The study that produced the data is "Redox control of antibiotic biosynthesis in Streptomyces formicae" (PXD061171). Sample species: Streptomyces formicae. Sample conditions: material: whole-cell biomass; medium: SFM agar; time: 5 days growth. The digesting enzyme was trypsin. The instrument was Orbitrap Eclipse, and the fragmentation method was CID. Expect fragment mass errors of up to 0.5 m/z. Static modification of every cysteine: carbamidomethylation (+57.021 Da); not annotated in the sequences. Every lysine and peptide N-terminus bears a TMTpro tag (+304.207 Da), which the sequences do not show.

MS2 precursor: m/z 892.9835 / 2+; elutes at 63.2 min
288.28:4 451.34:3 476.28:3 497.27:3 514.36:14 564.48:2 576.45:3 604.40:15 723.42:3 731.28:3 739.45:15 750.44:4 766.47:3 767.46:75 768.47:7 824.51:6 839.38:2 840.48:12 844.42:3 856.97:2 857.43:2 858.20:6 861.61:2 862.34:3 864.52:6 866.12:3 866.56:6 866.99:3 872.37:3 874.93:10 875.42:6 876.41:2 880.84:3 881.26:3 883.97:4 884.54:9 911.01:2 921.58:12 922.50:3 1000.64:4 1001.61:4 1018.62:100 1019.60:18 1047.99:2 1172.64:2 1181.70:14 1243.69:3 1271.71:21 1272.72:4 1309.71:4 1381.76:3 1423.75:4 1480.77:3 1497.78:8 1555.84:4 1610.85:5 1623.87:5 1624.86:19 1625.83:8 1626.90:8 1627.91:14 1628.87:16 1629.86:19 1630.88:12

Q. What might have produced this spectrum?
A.
1. GNQYPPGPGVPELR (99%)

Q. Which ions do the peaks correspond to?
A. 288.28 (y2), 476.28 (b2), 497.27 (y4-NH3), 514.36 (y4), 576.45 (a3), 604.40 (b3), 739.45 (a4), 767.46 (y7 or b4), 824.51 (y8), 864.52 (b5), 921.58 (y9), 922.50 (y9 13C), 1018.62 (y10), 1019.60 (y10 13C), 1172.64 (b9), 1181.70 (y11), 1243.69 (a10), 1271.71 (b10), 1272.72 (b10 13C), 1309.71 (y12), 1423.75 (y13), 1480.77 (b12-NH3), 1497.78 (b12), 1610.85 (b13)

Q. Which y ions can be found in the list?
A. y2, y4, y8, y9, y10, y11, y12 and y13.

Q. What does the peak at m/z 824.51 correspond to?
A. The peak at m/z 824.51 belongs to y8, i.e. the last 8 residues (GPGVPELR), charge 1+.

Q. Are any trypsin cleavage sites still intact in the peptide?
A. No, none.